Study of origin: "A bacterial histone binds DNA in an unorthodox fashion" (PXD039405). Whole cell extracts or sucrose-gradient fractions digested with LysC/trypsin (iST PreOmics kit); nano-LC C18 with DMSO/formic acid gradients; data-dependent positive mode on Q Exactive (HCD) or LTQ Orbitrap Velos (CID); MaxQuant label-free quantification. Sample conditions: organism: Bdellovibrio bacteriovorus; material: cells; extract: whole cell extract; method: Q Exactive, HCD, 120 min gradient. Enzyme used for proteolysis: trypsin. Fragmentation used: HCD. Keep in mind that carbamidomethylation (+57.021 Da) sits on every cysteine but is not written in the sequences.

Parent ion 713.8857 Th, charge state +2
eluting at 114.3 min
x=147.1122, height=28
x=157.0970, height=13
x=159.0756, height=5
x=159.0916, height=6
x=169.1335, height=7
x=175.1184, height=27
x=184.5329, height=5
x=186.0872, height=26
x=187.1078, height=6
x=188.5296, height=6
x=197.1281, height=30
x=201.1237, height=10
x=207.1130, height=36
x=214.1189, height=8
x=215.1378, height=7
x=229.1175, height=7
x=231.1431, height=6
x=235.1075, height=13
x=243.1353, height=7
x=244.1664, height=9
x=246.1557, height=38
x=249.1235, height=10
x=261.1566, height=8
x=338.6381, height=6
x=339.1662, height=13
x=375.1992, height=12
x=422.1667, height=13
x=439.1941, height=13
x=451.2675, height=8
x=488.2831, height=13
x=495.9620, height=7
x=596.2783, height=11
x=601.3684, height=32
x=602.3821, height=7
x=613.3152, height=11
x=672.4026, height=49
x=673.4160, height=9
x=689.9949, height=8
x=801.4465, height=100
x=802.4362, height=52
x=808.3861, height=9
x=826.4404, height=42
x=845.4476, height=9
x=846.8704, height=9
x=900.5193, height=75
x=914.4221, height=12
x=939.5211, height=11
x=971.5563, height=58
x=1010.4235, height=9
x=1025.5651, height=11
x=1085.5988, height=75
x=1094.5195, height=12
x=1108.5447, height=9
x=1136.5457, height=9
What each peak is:
175.1184: y1 +R
246.1557: y2 +A
375.1992: y3 +E
488.2831: y4 +I
601.3684: y5 +I
672.4026: y6 +A
801.4465: y7 +E
900.5193: y8 +V
971.5563: y9 +A
1085.5988: y10 +N
157.0970: b2 +GV
214.1189: b3 +G
439.1941: b5-NH3
808.3861: b9-H2O
186.0872: internal-GQ
201.1237: internal-VE-CO
215.1378: internal-IE-CO
229.1175: internal-VE
243.1353: internal-IE
Assignment: GVGQNAVEAIIEAR 99%
Elemental formula: C60H103N19O21; Calculated mass: 1425.7576 Da; Error: -0.5 ppm; Bond coverage: 12 of 13; Observed mass: 1425.757 Da; Order not shown by the fragments: G1-V2